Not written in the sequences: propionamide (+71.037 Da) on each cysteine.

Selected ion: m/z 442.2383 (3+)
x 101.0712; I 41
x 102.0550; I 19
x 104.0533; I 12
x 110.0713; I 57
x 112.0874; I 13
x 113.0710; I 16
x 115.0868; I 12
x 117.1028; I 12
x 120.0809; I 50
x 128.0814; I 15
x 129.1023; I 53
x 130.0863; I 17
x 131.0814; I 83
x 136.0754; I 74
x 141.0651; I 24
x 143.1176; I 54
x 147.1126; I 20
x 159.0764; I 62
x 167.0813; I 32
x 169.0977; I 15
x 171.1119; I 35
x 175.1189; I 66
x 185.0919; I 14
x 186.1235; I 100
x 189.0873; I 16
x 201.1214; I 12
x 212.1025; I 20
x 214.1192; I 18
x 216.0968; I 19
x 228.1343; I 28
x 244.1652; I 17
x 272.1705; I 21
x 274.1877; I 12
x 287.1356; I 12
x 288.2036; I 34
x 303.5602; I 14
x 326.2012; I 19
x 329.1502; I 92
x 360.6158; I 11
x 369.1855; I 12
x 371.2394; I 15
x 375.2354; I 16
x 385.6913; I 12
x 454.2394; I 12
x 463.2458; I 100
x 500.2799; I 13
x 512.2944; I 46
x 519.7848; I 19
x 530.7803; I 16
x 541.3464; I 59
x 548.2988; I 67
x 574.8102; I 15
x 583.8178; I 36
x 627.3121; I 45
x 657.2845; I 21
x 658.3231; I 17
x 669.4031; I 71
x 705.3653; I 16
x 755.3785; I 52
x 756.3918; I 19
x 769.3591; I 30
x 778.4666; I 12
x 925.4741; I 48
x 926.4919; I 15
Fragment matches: 101.0712 [imm Q], 110.0713 [imm H], 112.0874 [imm R-NH3], 131.0814 [a2], 141.0651 [b2-H2O], 159.0764 [b2], 175.1189 [y1], 212.1025 [b3-H2O], 216.0968 [internal-SAG], 228.1343 [internal-GLG], 274.1877 [y2], 287.1356 [b4], 369.1855 [y6-H2O^2], 375.2354 [y3], 454.2394 [y8-H2O^2], 463.2458 [y8^2], 512.2944 [y4], 519.7848 [y9^2], 548.2988 [y10^2], 574.8102 [y11-H2O^2], 583.8178 [y11^2], 755.3785 [y6]
Best match: ASAGLGLQDHTVR
Match confidence: very high
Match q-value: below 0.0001
Protein match: Polyamine-transporting ATPase 13A2 (ATP13A2, F1MF00)
Residues: 194-206
Precursor neutral mass: 1323.693 Da
Order taken from the database: A1-S2, G6-L7, Q8-D9

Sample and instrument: Sample species: Bos taurus. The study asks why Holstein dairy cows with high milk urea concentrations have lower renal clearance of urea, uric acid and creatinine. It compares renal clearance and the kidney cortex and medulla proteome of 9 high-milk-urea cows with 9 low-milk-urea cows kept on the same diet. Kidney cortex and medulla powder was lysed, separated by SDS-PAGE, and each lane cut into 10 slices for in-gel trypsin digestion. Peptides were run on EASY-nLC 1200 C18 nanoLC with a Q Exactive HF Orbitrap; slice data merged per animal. Conditions of this sample: strain: German Holstein; material: kidney cortex and medulla; medium: total mixed ration, 15% crude protein. For digestion, trypsin was used. Source instrument: Q Exactive HF.